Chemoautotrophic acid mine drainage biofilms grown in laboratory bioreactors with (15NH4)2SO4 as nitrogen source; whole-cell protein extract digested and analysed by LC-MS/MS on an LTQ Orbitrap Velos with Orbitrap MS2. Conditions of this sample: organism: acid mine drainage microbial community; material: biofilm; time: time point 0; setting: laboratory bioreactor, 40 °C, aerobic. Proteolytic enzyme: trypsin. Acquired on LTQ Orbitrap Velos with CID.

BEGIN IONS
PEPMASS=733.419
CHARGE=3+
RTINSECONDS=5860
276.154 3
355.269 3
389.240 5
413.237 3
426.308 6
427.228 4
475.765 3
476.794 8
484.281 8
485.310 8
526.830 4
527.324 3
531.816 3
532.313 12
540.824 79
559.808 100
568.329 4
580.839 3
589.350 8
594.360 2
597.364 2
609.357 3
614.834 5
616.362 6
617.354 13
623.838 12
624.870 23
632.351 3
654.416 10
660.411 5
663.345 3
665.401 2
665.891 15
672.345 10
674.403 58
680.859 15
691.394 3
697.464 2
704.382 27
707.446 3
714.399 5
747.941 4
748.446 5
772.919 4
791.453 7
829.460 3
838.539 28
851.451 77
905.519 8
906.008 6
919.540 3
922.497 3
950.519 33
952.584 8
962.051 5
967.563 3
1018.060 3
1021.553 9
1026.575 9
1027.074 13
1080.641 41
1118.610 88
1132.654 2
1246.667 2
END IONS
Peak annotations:
- y2, 276.154
- y3, 389.240
- y5, 617.354
- y6, 704.382
- y7, 851.451
- y8, 950.519
- y8^2+, 475.765
- y9, 1021.553
- y10, 1118.610
- y10^2+, 559.808
- y11, 1246.667
- y11^2+, 623.838
- y12^2+, 680.859
- y14^2+, 772.919
- y15^2+, 829.460
- y17^2+, 922.497
- b3, 355.269
- b4, 426.308
- b6, 654.416
- b8, 838.539
- b9, 952.584
- b9^2+, 476.794
- b10, 1080.641
- b10^2+, 540.824
- b11^2+, 589.350
- b12^2+, 624.870
- b13^2+, 674.403
- b14^2+, 747.941
- b15^2+, 791.453
- b18^2+, 962.051
- b19^2+, 1026.575
- y11-H2O^2+, 614.834
- y12-NH3^2+, 672.345
- b7-H2O, 707.446
- b10-H2O^2+, 531.816
- b10-NH3^2+, 532.313
- b11-NH3^2+, 580.839
- b12-NH3^2+, 616.362
- b13-H2O^2+, 665.401
- b13-NH3^2+, 665.891
- b19-NH3^2+, 1018.060
- int(ILAD), 413.237
- int(ALNQ), 427.228
- b14^2+ M+1, 748.446
- b19^2+ M+1, 1027.074
Peptide matches:
1. KILADLALNQPAVFSDLLEK, 0.99
Modified residues: none | Calculated monoisotopic mass: 2197.2358 Da | Share of listed intensity explained: 91% | Bond coverage: 15 of 19 | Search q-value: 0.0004